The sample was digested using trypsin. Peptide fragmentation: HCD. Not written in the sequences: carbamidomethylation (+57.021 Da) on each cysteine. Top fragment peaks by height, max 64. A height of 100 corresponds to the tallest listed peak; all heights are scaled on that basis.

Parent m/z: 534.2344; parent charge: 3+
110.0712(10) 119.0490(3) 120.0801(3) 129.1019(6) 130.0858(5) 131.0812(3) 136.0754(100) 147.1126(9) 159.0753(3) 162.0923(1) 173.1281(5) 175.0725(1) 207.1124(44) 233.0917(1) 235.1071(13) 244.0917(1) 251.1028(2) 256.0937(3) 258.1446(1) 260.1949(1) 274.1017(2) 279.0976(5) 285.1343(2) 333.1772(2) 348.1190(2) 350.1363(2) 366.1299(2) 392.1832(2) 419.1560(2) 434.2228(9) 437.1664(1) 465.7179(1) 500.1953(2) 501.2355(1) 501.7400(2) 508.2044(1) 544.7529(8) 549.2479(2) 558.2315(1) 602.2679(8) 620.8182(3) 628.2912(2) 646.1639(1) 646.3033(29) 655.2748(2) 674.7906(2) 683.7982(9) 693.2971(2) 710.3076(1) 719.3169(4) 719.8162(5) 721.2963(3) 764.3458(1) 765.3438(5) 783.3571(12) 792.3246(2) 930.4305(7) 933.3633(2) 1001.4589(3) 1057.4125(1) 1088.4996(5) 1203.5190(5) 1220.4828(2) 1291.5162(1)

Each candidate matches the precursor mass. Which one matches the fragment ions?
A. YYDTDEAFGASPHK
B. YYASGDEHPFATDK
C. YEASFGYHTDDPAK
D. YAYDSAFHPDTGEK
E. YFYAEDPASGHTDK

Answer: D
b and y ions matched to peaks: 3 for A, 5 for B, 6 for C, 18 for D and 2 for E.

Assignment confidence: near certain, 99%
Marked peaks:
m/z 136.08: imm. Y
m/z 207.11: a2+
m/z 646.30: y6+
m/z 235.11: b2+
m/z 783.36: y7+
m/z 110.07: imm. H
m/z 683.80: y12++
m/z 434.22: y4+
m/z 147.11: y1+
m/z 602.27: y11++
m/z 544.75: y10++
m/z 930.43: y8+
m/z 129.10: y1-H2O+
m/z 1203.52: y11+
m/z 130.09: y1-NH3+
m/z 279.10: internal-YD
m/z 1088.50: y10+
m/z 765.34: y7-H2O+
m/z 719.82: y13++ M+1
m/z 719.32: y13++
m/z 159.08: internal-SA
m/z 120.08: imm. F
m/z 131.08: internal-SA-CO
m/z 1001.46: y9+
m/z 256.09: internal-DSA-H2O
m/z 392.18: y7++
m/z 549.25: y5+
m/z 333.18: y3+
m/z 348.12: internal-YDS-H2O
m/z 251.10: internal-YD-CO
m/z 674.79: y12-H2O++
m/z 350.14: internal-AYD
m/z 500.20: internal-PDTGE
m/z 366.13: internal-YDS
m/z 285.13: internal-FH
m/z 274.10: internal-DSA
m/z 628.29: y6-H2O+
m/z 501.74: y9++ M+1
m/z 501.24: y9++
m/z 437.17: internal-AYDS
m/z 465.72: y8++
m/z 710.31: y13-H2O++
m/z 258.14: y2-H2O+